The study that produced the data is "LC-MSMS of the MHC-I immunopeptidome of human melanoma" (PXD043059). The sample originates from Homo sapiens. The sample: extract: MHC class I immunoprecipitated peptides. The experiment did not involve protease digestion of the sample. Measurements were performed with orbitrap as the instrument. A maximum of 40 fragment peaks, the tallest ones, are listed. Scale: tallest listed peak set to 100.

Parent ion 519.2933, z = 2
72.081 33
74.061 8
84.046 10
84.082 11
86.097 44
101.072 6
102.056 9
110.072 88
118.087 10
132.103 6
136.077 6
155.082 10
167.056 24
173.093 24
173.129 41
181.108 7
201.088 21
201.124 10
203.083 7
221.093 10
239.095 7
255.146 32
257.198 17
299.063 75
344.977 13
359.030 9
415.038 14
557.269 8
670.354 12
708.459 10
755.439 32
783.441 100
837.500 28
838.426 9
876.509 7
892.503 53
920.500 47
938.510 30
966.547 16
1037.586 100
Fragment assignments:
118.087  y1
255.146  y2
708.459  y6
837.500  y7
966.547  y8
201.088  b2
557.269  b5
670.354  b6
783.441  b7
920.500  b8
173.093  a2
892.503  a8
1037.586  prec
72.081  imm(V)
84.046  imm(E-H2O)
86.097  imm(L/I)
102.056  imm(E)
110.072  imm(H)
Proposed peptide: AEEARLLHV
Confidence: very high, 99%
Modified residues: none | Matched intensity: 64% | Cleavages seen: 7 of 8 | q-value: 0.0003 | Taxon: Homo sapiens